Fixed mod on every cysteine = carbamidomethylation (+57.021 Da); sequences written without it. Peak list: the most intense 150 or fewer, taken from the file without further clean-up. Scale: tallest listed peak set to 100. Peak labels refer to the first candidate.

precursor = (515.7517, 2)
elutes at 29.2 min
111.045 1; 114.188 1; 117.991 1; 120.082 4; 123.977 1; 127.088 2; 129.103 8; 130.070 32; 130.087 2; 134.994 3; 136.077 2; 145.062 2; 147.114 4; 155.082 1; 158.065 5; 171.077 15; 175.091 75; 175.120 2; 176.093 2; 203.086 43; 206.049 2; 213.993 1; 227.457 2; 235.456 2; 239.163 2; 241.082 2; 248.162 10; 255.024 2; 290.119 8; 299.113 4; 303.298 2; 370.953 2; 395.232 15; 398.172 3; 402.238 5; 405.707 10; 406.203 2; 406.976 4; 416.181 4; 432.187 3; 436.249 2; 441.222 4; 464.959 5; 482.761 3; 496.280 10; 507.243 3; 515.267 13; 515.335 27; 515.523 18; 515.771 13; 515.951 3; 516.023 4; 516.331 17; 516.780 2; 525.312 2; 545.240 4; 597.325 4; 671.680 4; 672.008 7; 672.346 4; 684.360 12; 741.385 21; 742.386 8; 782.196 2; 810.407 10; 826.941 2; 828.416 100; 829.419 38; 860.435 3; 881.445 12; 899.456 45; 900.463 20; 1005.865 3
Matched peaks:
| m/z | ion |
|---|---|
| 147.114 | y1+ +K |
| 248.162 | y2+ +T |
| 395.232 | y3+ +F |
| 496.280 | y4+ +T |
| 597.325 | y5+ +T |
| 684.360 | y6+ +S |
| 741.385 | y7+ +G |
| 828.416 | y8+ +S |
| 899.456 | y9+ +A |
| 203.086 | b2+ +MA |
| 290.119 | b3+ +S |
| 129.103 | y1-H2O+ |
| 130.087 | y1-NH3+ |
| 810.407 | y8-H2O+ |
| 405.707 | y8-H2O++ |
| 406.203 | y8-NH3++ |
| 881.445 | y9-H2O+ |
| 441.222 | y9-H2O++ |
| 175.091 | a2+ |
| 507.243 | precursor-NH3++ |
| 145.062 | internal SG |
| 120.082 | imm F |
| 176.093 | a2+ iso1 |
| 742.386 | y7+ iso1 |
| 829.419 | y8+ iso1 |
| 900.463 | y9+ iso1 |
Sequence: MASGSTTFTK 99%
Elemental formula: C43H71N11O16S | Precursor mass error: +8.5 ppm | Intensity explained: 66% | Cleavages seen: 9 of 9 | From protein: Pre-mRNA-processing-splicing factor 8 (PRPF8, Q6P2Q9)

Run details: The material is from Homo sapiens. Fragmentation was done with HCD.